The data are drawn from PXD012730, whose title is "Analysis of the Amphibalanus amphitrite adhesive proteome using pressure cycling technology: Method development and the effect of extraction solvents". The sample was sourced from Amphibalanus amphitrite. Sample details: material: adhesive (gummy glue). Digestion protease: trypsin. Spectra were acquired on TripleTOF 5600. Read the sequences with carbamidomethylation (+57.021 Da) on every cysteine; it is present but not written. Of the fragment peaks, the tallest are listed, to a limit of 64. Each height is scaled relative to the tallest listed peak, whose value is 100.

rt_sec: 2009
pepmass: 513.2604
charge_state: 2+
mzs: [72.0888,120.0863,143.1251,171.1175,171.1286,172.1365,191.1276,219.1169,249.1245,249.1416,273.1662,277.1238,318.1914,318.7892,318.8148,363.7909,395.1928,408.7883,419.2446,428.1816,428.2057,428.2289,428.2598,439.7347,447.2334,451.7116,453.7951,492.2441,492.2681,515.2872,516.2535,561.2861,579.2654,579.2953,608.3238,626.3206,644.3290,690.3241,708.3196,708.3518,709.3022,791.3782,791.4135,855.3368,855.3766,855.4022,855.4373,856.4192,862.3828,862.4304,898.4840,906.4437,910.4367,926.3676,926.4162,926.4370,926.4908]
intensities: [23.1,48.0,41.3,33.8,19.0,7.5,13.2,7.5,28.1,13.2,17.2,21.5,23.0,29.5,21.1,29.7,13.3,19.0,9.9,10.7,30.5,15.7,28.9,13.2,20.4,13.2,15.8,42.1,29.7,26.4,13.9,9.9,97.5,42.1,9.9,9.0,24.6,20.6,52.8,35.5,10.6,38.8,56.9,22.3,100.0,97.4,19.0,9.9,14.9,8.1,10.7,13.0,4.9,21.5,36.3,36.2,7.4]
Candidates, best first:
#1 VAFESPM(ox)TK - very high
Chemical formula: C45H72N10O15S
Calculated mass: 1024.4899 Da
Mass error: +15.9 ppm
Matched intensity: 42%
Bonds covered: 6 of 8
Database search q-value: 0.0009
Source protein: Apolipophorin (APLP_1, A0A6A4WKX6)
Residues: 3851-3859
Observed mass: 1024.506 Da
Identified fragments:
* 143.1251 = a2
* 171.1175 = b2
* 318.1914 = b3
* 395.1928 = y3
* 428.2057 = y7^2
* 428.2598 = y4-CH4SO
* 447.2334 = b4
* 492.2441 = y4
* 515.2872 = y5-CH4SO
* 516.2535 = b5-H2O
* 561.2861 = y5-H2O
* 579.2953 = y5
* 644.3290 = y6-CH4SO
* 690.3241 = y6-H2O
* 708.3196 = y6
* 791.4135 = y7-CH4SO
* 855.4022 = y7
* 856.4192 = y7 isotope
* 862.4304 = y8-CH4SO
* 926.4370 = y8